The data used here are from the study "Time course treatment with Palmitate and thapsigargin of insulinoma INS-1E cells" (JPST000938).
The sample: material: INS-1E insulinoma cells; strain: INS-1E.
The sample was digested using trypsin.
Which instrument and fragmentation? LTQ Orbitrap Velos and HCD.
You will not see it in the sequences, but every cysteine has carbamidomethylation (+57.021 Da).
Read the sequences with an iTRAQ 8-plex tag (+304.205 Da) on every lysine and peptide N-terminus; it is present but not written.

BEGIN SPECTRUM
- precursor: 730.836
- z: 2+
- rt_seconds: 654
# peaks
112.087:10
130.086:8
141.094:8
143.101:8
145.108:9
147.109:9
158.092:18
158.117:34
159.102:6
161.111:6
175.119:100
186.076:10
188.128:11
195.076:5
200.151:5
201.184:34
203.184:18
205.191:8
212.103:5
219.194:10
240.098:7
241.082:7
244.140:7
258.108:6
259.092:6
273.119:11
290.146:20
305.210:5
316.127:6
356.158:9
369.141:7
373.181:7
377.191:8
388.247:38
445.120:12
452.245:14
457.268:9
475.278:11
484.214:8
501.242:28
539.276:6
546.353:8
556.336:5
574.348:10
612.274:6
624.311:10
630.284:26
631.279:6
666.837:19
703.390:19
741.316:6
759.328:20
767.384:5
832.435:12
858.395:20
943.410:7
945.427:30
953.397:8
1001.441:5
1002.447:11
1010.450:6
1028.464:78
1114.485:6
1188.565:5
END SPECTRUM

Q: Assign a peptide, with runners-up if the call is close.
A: M[+15.9949]SVEEQM[+15.9949]DR
ID confidence: very strong

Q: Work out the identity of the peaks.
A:
mz,ion
112.087,immonium R-NH3
158.092,y1-NH3
175.119,y1
273.119,y2-NH3
290.146,y2
305.210,whole tag
373.181,y3-CH4SO
452.245,b1
475.278,b2-CH4SO
501.242,y4-CH4SO
539.276,b2
574.348,b3-CH4SO
630.284,y5-CH4SO
631.279,y5-CH4SO M+1
703.390,b4-CH4SO
759.328,y6-CH4SO
767.384,b4
832.435,b5-CH4SO
858.395,y7-CH4SO
945.427,y8-CH4SO

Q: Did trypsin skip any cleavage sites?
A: Zero missed sites.

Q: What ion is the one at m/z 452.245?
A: The peak at m/z 452.245 belongs to b1, i.e. the first residue (M), charge 1+.